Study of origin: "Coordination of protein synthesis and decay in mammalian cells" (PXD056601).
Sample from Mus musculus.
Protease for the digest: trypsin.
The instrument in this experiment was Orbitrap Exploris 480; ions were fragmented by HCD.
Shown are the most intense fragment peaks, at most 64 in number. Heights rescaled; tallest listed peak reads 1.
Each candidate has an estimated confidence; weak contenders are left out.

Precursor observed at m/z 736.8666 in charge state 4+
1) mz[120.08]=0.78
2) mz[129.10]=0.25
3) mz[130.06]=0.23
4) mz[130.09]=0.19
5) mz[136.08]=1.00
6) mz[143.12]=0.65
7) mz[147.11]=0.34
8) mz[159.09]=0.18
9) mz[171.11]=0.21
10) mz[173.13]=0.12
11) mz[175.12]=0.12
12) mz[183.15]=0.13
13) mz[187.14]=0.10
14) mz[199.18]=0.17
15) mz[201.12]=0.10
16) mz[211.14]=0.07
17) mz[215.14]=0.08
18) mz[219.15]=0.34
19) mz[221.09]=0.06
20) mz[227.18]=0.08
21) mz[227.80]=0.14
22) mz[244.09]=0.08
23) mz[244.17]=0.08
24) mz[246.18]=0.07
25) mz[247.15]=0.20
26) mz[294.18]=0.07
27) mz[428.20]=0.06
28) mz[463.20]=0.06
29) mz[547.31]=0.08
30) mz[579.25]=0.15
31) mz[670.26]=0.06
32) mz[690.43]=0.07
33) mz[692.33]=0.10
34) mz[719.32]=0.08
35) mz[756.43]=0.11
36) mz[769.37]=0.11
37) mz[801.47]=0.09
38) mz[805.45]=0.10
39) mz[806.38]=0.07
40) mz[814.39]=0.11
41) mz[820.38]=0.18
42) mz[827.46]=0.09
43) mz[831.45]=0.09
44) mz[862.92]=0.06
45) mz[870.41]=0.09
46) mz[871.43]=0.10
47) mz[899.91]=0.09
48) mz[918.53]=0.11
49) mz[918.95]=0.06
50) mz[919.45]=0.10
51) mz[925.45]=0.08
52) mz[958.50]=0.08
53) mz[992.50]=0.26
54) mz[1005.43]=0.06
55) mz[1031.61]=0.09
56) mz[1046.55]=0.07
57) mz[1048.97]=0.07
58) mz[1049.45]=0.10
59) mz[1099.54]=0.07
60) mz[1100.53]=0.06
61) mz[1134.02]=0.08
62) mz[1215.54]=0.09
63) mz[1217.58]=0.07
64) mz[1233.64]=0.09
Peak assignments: none made
Peptide: unassigned